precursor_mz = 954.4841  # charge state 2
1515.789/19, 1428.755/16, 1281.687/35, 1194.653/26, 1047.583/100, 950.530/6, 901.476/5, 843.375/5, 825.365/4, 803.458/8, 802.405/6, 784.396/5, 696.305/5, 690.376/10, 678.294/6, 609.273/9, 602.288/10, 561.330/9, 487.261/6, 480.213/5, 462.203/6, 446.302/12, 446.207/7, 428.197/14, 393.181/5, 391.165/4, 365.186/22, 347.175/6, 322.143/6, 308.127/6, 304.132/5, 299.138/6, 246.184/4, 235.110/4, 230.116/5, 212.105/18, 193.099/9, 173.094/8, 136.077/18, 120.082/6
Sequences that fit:
#1 ATGYSFSFPFLEDSLVK	0.99
PTMs: none | Formula: C91H130N18O27 | Precursor mass error: +9.6 ppm | Intensity explained: 84% | Cleavages seen: 13 of 16 | Taxon: Homo sapiens
Labelled peaks:
1515.789/19 = y13, 1428.755/16 = y12, 1281.687/35 = y11, 1194.653/26 = y10, 1047.583/100 = y9, 950.530/6 = y8, 901.476/5 = ?, 843.375/5 = b8-H2O, 825.365/4 = ?, 803.458/8 = y7, 802.405/6 = ?, 784.396/5 = ?, 696.305/5 = b7-H2O, 690.376/10 = y6, 678.294/6 = ?, 609.273/9 = b6-H2O, 602.288/10 = int(PFLED), 561.330/9 = y5, 487.261/6 = int(PFLE), 480.213/5 = b5, 462.203/6 = b5-H2O, 446.302/12 = y4, 446.207/7 = ?, 428.197/14 = ?, 393.181/5 = b4, 391.165/4 = ?, 365.186/22 = a4, 347.175/6 = ?, 322.143/6 = int(TGY), 308.127/6 = int(GYS), 304.132/5 = int(TGY-H2O), 299.138/6 = ?, 246.184/4 = y2, 235.110/4 = int(SF), 230.116/5 = b3, 212.105/18 = b3-H2O, 193.099/9 = ?, 173.094/8 = b2, 136.077/18 = immonium Y, 120.082/6 = immonium F

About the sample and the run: The sample under study is from Homo sapiens. Method used for fragmentation: HCD.